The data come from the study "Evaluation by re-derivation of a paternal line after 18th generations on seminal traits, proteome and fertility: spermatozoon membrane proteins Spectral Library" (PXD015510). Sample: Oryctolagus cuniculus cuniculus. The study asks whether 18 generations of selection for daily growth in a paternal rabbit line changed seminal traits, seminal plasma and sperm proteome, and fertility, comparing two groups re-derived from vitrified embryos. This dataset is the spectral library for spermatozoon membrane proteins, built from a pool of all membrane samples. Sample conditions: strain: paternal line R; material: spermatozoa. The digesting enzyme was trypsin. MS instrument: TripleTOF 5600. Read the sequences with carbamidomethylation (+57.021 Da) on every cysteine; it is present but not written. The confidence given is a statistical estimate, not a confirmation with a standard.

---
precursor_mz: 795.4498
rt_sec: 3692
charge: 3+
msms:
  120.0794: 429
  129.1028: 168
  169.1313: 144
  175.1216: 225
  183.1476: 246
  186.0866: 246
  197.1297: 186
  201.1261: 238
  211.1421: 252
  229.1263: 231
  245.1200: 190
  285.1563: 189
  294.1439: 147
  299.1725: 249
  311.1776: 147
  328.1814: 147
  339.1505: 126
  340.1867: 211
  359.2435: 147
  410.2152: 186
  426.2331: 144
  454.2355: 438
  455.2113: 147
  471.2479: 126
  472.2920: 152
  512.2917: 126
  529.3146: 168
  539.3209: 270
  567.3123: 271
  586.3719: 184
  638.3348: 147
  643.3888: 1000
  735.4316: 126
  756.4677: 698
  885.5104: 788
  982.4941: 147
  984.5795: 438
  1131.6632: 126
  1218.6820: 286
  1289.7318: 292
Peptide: GKFPVPLENIASFVELGQVALR
Assignment confidence: 0.98
Modified residues: none | Calculated mass: 2383.3264 Da | Precursor error: +0.5 ppm | Intensity explained: 64% | Source protein: Nicastrin (NCSTN, G1T7J5) | Location: 308-329 | Order taken from the database: G1-V5, P6-I10, Q18-V19, A20-L21
Peak identities: 120.0794 immonium F, 175.1216 y1, 186.0866 int(GQ), 197.1297 int(PV), 285.1563 int(GQV), 299.1725 int(NIA), 340.1867 int(PLE), 359.2435 y3, 426.2331 b8-NH3(2+), 472.2920 int(KFPV), 512.2917 b5-NH3, 529.3146 b5, 567.3123 int(PLENI), 586.3719 y5, 643.3888 y6, 756.4677 y7, 885.5104 y8, 984.5795 y9, 1131.6632 y10, 1218.6820 y11, 1289.7318 y12